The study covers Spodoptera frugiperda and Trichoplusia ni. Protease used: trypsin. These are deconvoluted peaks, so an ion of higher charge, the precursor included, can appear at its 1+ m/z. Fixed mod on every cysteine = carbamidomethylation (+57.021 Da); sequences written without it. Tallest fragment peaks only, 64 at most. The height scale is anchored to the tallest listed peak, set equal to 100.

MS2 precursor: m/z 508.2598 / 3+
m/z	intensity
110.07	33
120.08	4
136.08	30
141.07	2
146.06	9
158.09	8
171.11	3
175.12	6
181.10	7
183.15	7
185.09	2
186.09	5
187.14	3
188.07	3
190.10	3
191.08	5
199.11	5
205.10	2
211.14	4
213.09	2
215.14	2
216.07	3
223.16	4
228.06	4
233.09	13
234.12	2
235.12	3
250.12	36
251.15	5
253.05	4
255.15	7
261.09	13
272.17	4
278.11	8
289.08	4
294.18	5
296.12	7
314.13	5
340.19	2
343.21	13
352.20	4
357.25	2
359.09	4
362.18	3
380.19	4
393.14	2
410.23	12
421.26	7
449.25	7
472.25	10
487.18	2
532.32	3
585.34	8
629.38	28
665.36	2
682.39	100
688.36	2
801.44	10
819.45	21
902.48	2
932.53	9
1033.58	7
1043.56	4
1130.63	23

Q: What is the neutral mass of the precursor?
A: With 1.00728 as the proton mass, (m/z − 1.00728) × 3 = 1521.758 Da.

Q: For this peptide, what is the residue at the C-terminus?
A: Arginine (R).

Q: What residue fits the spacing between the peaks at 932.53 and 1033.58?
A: It works out to 101.05, which fits threonine (T) (residue mass 101.05).

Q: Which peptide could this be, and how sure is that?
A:
1) NYDPTLHPLEAPR: 0.99

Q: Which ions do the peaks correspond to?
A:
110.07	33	Imm-H
120.08	4	?
136.08	30	Imm-Y
141.07	2	?
146.06	9	?
158.09	8	y1-17
171.11	3	int. PT-28
175.12	6	y1
181.10	7	int. PT-18
183.15	7	int. PL-28
185.09	2	int. DP-28
186.09	5	?
187.14	3	int. TL-28
188.07	3	?
190.10	3	?
191.08	5	?
199.11	5	int. PT
205.10	2	?
211.14	4	int. PL
213.09	2	int. DP
215.14	2	int. TL
216.07	3	?
223.16	4	int. LH-28
228.06	4	?
233.09	13	?
234.12	2	?
235.12	3	int. HP
250.12	36	a2
251.15	5	int. LH
253.05	4	?
255.15	7	y2-17
261.09	13	b2-17
272.17	4	y2
278.11	8	b2
289.08	4	?
294.18	5	?
296.12	7	int. DPT-18
314.13	5	int. DPT
340.19	2	int. PLE
343.21	13	y3
352.20	4	int. TLH
357.25	2	?
359.09	4	?
362.18	3	?
380.19	4	?
393.14	2	b3
410.23	12	y7^2+
421.26	7	?
449.25	7	int. PTLH
472.25	10	y4
487.18	2	?
532.32	3	?
585.34	8	y5
629.38	28	?
665.36	2	y6-17
682.39	100	y6
688.36	2	?
801.44	10	y7-18
819.45	21	y7
902.48	2	?
932.53	9	y8
1033.58	7	y9
1043.56	4	?
1130.63	23	y10

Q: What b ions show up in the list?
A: b2 and b3.

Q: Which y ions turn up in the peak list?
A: y1, y2, y3, y4, y5, y6, y7, y8, y9 and y10.